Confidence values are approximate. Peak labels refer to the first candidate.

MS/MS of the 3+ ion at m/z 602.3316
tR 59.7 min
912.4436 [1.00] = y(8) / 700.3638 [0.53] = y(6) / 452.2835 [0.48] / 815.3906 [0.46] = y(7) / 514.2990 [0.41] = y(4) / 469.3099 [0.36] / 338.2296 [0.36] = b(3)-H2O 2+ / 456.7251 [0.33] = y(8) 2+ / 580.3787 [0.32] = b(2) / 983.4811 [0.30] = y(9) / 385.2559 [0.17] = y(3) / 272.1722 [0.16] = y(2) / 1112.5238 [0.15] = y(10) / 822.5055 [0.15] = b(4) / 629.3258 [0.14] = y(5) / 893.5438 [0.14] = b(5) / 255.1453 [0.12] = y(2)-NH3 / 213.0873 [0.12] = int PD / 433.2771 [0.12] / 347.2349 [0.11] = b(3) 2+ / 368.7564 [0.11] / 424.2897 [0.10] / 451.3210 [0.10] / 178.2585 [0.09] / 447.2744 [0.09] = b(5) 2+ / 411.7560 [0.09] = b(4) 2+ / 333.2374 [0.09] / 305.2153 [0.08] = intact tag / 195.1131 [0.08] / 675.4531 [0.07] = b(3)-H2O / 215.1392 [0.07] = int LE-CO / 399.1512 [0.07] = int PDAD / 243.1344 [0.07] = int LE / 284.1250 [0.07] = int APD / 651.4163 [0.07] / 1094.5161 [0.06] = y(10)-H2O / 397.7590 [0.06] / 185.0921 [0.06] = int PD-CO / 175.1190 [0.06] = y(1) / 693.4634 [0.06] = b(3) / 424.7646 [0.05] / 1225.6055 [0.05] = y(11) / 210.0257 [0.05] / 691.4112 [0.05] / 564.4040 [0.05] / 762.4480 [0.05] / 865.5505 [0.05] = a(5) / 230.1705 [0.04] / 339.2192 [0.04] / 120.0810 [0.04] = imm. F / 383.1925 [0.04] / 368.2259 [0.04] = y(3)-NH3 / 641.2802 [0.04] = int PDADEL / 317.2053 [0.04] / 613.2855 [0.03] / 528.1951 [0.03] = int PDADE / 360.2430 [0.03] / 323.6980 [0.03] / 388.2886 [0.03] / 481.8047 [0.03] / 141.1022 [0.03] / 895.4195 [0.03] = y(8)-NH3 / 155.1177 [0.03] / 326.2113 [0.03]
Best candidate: FK(+304.21)LEAPDADELPR
Confidence: 99%
Competing matches: none found
Modified residues: a TMTpro tag on K2
Molecular formula: C75[13C]7H130N18[15N]2O25
Monoisotopic mass: 1803.9692 Da
Precursor error: +2.1 ppm
Source protein: Aconitate hydratase, mitochondrial (Aco2, Q99KI0)
Neutral mass: 1803.973 Da

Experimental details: Sample species: Mus musculus. Sample details: material: heart. Proteolytic enzyme: trypsin. Acquisition: HCD on Orbitrap Fusion Lumos.